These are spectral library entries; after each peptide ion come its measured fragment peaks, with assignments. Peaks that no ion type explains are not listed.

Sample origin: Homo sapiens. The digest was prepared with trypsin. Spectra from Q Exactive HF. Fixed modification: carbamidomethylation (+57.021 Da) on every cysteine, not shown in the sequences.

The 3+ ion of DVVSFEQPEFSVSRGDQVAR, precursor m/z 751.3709
120.08;23 = imm(F) | 175.12;22 = y1 | 187.11;80 = a2 | 207.11;9 = SF-28 internal | 215.10;56 = b2 | 226.12;3 = QP internal
227.10;3 = PE internal | 235.11;7 = SF internal | 240.10;3 = EQ-18 internal | 244.09;3 = DQ internal | 258.11;5 = EQ internal | 277.12;3 = FE internal
314.17;12 = b3 | 364.15;4 = SFE internal | 383.19;7 = b4-18 | 401.20;5 = b4 | 405.18;3 = FEQ internal | 463.22;3 = VSFE internal
473.28;15 = y4 | 537.79;3 = y10^2+ | 611.32;11 = y11^2+ | 645.33;4 = y6 | 715.86;4 = y13-17^2+ | 716.37;5 = y13-17^2+ iso1
724.37;63 = y13^2+ | 779.40;6 = y14-18^2+ | 779.89;14 = y14-17^2+ | 788.40;32 = y14^2+ | 843.92;5 = y15-18^2+ | 844.41;8 = y15-17^2+
852.92;39 = y15^2+ | 871.44;4 = y8-17 | 926.46;38 = y16^2+ | 960.96;5 = y17-18^2+ | 961.46;8 = y17-17^2+ | 969.97;100 = y17^2+
1010.50;5 = y18-18^2+ | 1019.51;35 = y18^2+ | 1204.62;3 = y11-17 | 1430.71;8 = y13-17
Match probability: 0.99

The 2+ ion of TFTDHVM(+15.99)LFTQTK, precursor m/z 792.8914
110.07;36 = imm(H) | 120.08;29 = imm(F) | 129.10;100 = y1-18 | 130.09;15 = y1-17 | 147.11;35 = y1 | 221.13;23 = a2
230.15;13 = y2-18 | 248.16;12 = y2 | 249.12;9 = b2 | 673.33;9 = a6 | 701.33;14 = b6 | 784.37;20 = parent-17^2+
848.38;7 = b7 | 884.45;10 = y7 | 897.45;7 = b8-64 | 961.46;12 = b8
Match probability: 0.99

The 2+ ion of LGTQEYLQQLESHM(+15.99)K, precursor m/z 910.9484
110.07;40 = imm(H) | 129.10;86 = y1-18 | 136.08;54 = imm(Y) | 147.11;47 = y1 | 171.11;34 = b2 | 294.15;54 = y2
382.21;29 = b4-18 | 431.21;35 = y3 | 518.24;74 = y4 | 529.26;44 = b5 | 583.29;36 = y5-64 | 647.29;52 = y5
674.32;29 = b6-18 | 675.31;29 = b6-17 | 692.32;34 = b6 | 696.37;38 = y6-64 | 760.37;70 = y6 | 824.43;34 = y7-64
870.42;44 = y7-18 | 871.40;36 = y7-17 | 878.94;100 = parent-64^2+ | 952.48;59 = y8-64 | 999.47;56 = y8-17 | 1016.48;79 = y8
1129.57;87 = y9 | 1228.64;89 = y10-64 | 1357.67;60 = y11-64 | 1421.67;48 = y11
Match probability: 0.99

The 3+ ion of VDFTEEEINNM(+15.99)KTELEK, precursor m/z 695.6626
120.08;100 = imm(F) | 129.10;28 = y1-18 | 130.09;14 = y1-17 | 147.11;26 = y1 | 187.11;30 = a2 | 215.10;37 = b2
215.14;5 = EI-28 internal | 221.13;13 = FT-28 internal | 235.11;14 = DF-28 internal | 241.08;8 = EE-18 internal | 243.13;7 = EI internal | 249.12;8 = FT internal
258.15;11 = y2-18 | 259.09;13 = EE internal | 263.10;7 = DF internal | 276.16;11 = y2 | 346.14;6 = DFT-18 internal | 362.17;4 = b3
364.15;5 = DFT internal | 370.13;5 = EEE-18 internal | 388.14;7 = EEE internal | 389.24;9 = y3 | 445.21;3 = b4-18 | 489.19;9 = TEEE internal
518.28;5 = y4 | 561.78;6 = y9^2+ | 619.33;13 = y5 | 682.84;6 = y11^2+ | 738.36;5 = y12-18^2+ | 779.88;6 = y13-64^2+
802.88;5 = y13-18^2+ | 803.38;7 = y13-18^2+ iso1 | 811.88;10 = y13^2+ | 862.42;27 = y14^2+ | 894.46;4 = y7 | 935.94;6 = y15^2+
944.51;5 = y8-64 | 993.46;7 = y16^2+ | 1008.51;7 = y8 | 1058.55;14 = y9-64 | 1105.52;7 = y9-17 | 1122.55;20 = y9
1171.64;7 = y10-64 | 1235.63;8 = y10 | 1300.67;4 = y11-64 | 1364.67;4 = y11 | 1493.72;3 = y12
Match probability: 0.99

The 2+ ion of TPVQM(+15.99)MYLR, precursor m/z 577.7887
112.09;5 = imm(R-17) | 136.08;24 = imm(Y) | 158.09;8 = y1-17 | 171.11;51 = a2 | 175.12;48 = y1 | 181.10;4 = b2-18
199.11;40 = b2 | 271.18;5 = y2-17 | 280.17;10 = b3-18 | 288.20;15 = y2 | 298.18;14 = b3 | 325.19;12 = PVQ internal
426.24;5 = b4 | 434.24;3 = y3-17 | 451.27;11 = y3 | 495.27;17 = y8-64^2+ | 518.75;5 = y8-17^2+ | 527.26;37 = y8^2+
545.79;8 = parent-64^2+ | 582.31;22 = y4 | 665.35;42 = y5-64 | 729.34;27 = y5 | 793.40;100 = y6-64 | 840.37;11 = y6-17
857.40;61 = y6 | 892.48;60 = y7-64 | 956.47;35 = y7 | 989.52;15 = y8-64 | 1053.53;4 = y8
Match probability: 0.98

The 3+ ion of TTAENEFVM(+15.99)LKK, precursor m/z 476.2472
120.08;49 = imm(F) | 129.10;69 = y1-18 | 130.09;100 = y1-17 | 147.11;49 = y1 | 175.11;38 = a2 | 185.09;16 = b2-18
203.10;16 = b2 | 256.13;6 = b3-18 | 275.21;12 = y2 | 315.13;6 = AEN internal | 388.29;7 = y3 | 471.33;11 = y4-64
535.33;18 = y4 | 570.40;12 = y5-64 | 577.31;6 = y9^2+ | 580.82;4 = y10-64^2+ | 612.82;5 = y10^2+ | 634.40;17 = y5
717.47;13 = y6-64 | 781.46;17 = y6 | 846.51;7 = y7-64 | 910.51;8 = y7 | 960.55;11 = y8-64 | 1024.55;8 = y8
Match probability: 0.99